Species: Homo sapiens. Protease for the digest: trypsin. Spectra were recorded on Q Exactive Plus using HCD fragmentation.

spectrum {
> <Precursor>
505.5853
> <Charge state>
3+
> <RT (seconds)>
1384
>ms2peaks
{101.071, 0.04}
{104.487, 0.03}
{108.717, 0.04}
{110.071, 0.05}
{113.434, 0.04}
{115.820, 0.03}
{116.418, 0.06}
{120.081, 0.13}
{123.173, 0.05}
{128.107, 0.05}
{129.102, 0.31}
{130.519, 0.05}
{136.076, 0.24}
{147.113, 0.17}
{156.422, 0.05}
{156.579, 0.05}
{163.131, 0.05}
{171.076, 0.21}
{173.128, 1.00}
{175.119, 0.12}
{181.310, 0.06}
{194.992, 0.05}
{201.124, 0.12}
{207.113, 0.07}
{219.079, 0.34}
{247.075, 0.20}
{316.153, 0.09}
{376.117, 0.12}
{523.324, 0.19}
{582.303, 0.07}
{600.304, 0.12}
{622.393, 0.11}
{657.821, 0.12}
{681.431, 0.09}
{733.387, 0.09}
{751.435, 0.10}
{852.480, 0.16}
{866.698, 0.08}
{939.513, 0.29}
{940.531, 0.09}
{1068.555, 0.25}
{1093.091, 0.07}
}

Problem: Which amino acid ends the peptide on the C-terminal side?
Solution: K (lysine).

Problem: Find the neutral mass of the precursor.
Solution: (m/z − 1.00728) × 3 = 1513.734 Da.

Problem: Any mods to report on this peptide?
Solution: None.

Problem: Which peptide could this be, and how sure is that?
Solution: TVDMESTEVFTKK, very high, 99%

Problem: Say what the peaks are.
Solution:
mz,ion
120.081,Imm-F
129.102,y1-H2O
147.113,y1
173.128,a2
201.124,b2
219.079,internal-DM-CO
247.075,internal-DM
316.153,b3
376.117,internal-DME
523.324,y4
600.304,y10++
622.393,y5
657.821,y11++
751.435,y6
852.480,y7
939.513,y8
1068.555,y9

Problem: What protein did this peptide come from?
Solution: Alpha-S2-casein (CSN1S2, P02663, Bos taurus), residues 153 to 165.